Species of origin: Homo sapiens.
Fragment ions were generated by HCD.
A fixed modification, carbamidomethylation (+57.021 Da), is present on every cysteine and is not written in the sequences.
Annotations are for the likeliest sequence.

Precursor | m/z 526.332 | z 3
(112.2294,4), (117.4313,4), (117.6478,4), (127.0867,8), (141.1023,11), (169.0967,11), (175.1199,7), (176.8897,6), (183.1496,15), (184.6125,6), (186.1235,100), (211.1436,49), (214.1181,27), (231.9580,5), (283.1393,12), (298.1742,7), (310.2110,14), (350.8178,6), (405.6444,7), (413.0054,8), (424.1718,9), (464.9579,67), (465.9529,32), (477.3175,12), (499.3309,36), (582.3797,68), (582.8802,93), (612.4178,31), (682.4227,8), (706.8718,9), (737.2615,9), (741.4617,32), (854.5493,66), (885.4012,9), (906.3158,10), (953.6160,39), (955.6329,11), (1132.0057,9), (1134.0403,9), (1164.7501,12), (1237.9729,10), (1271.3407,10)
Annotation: 175.1199 (y1 +R); 499.3309 (y4 +PVK); 612.4178 (y5 +L); 741.4617 (y6 +E); 854.5493 (y7 +L); 953.6160 (y8 +V); 477.3175 (y8^2+); 582.3797 (y10^2+ +PL); 214.1181 (b2 +NV); 283.1393 (b3-18); 186.1235 (a2); 183.1496 (LP-28 internal); 211.1436 (LP internal); 298.1742 (SLP internal); 310.2110 (PLV internal); 582.8802 (y10^2+ isotope)
Sequence: NVSLPLVLELPVKR [99%]
Mods: none | Formula: C73H129N19O19 | Calculated mass: 1575.9712 Da | Source protein: Ubiquitin carboxyl-terminal hydrolase 38 (USP38, Q8NB14) | Position in protein: 783-796 | Organism: Homo sapiens | Observed mass: 1575.974 Da